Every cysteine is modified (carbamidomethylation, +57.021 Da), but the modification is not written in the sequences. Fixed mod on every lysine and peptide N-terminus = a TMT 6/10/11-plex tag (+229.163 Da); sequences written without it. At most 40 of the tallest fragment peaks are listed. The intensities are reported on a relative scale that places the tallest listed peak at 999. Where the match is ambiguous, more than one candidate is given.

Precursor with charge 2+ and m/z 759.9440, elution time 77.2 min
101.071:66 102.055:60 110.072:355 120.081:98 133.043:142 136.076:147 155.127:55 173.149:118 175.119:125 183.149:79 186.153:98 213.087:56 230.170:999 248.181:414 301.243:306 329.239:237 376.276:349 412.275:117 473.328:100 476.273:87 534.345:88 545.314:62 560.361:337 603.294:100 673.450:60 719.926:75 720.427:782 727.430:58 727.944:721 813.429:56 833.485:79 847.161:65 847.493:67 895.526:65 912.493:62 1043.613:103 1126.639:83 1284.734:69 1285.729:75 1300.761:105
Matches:
#1 VM[+15.9949]PICLPSK: 0.99
Mods: oxidation on M2 | Chemical formula: C62[13C]8H121N13[15N]2O17S2 | Calculated mass: 1517.8715 Da | Precursor mass error: +1.3 ppm | Matched intensity: 49% | Bond coverage: 5 of 8 | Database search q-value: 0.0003 | Order taken from the database: P3-C5, P7-S8
Explained peaks: 133.043 C(cam) immonium; 230.170 tag ion; 301.243 a1; 329.239 b1; 376.276 y1; 412.275 b2-CH4SO; 476.273 b2; 560.361 y3; 673.450 y4; 727.944 parent-CH4SO 2+; 895.526 b6-CH4SO; 1043.613 y7

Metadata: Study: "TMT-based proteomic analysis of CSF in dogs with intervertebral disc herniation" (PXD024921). The sample is from Canis lupus familiaris. CSF proteins (35 µg) reduced, alkylated, acetone-precipitated, trypsin-digested, TMT 10-plex labelled with pooled internal standard (131); nano-LC on 50 cm PepMap C18, 120 min gradient, Q Exactive Plus positive DDA Top8. Sample details: material: cerebrospinal fluid; multiplexed groups: intervertebral disc herniation and healthy control, with pooled internal standard. The peptides come from proteins digested with trypsin. Acquisition was done on Q Exactive Plus.